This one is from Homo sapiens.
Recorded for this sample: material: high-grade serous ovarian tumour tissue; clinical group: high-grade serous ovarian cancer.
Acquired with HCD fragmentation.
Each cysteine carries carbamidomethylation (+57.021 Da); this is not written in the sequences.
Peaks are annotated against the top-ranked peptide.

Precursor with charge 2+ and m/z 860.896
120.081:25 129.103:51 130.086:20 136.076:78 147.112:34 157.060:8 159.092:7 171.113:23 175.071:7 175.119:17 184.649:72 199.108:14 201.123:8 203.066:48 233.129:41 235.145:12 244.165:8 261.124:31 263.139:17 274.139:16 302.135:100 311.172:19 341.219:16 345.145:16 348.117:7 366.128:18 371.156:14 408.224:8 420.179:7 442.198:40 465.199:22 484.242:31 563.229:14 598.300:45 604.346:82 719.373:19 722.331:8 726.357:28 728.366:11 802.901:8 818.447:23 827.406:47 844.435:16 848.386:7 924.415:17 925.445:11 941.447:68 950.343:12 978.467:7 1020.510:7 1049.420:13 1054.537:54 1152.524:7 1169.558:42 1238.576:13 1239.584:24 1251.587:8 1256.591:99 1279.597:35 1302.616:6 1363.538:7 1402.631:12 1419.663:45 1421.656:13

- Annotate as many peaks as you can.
  345.145  y2 +YY
442.198  y3 +P
598.300  y4 +R
726.357  y5 +Q
827.406  y6 +T
941.447  y7 +N
1054.537  y8 +L
1169.558  y9 +D
1256.591  y10 +S
1419.663  y11 +Y
203.066  b2 +SD
302.135  b3 +V
465.199  b4 +Y
1279.597  b11
924.415  y7-NH3
1152.524  y9-NH3
1238.576  y10-H2O
1402.631  y11-NH3
175.071  a2
274.139  a3
233.129  int PY-CO
235.145  int VY-CO
261.124  int PY
263.139  int VY
366.128  int YSD
136.076  imm. Y

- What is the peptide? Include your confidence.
  SDVYSDLNTQRPYY, 0.99